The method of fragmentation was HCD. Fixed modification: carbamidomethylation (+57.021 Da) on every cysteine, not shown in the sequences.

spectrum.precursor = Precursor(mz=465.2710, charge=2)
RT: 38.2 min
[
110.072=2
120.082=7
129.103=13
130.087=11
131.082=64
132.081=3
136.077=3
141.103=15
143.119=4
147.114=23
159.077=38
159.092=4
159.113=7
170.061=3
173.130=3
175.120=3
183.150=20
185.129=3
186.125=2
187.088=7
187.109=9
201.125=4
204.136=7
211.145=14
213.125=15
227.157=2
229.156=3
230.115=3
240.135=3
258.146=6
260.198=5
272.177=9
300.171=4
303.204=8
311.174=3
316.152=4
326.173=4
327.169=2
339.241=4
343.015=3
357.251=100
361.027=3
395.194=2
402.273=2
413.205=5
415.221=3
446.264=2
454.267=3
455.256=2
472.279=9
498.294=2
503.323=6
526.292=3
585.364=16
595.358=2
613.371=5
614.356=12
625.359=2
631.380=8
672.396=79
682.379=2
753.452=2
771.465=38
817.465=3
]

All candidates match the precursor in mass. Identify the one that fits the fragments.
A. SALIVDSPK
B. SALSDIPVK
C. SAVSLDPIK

Answer: C

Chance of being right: 99%
Assignments: 129.103 (y1-H2O), 130.087 (y1-NH3), 131.082 (a2), 147.114 (y1), 159.077 (b2), 159.113 (int(VS-CO)), 173.130 (int(SL-CO)), 183.150 (int(PI-CO)), 187.109 (int(VS)), 201.125 (int(SL)), 211.145 (int(PI)), 240.135 (b3-H2O), 258.146 (b3), 260.198 (y2), 316.152 (int(SLD)), 326.173 (int(LDP)), 327.169 (b4-H2O), 339.241 (y3-H2O), 357.251 (y3), 413.205 (int(SLDP)), 415.221 (int(VSLD)), 454.267 (y4-H2O), 455.256 (y4-NH3), 472.279 (y4), 585.364 (y5), 672.396 (y6), 753.452 (y7-H2O), 771.465 (y7)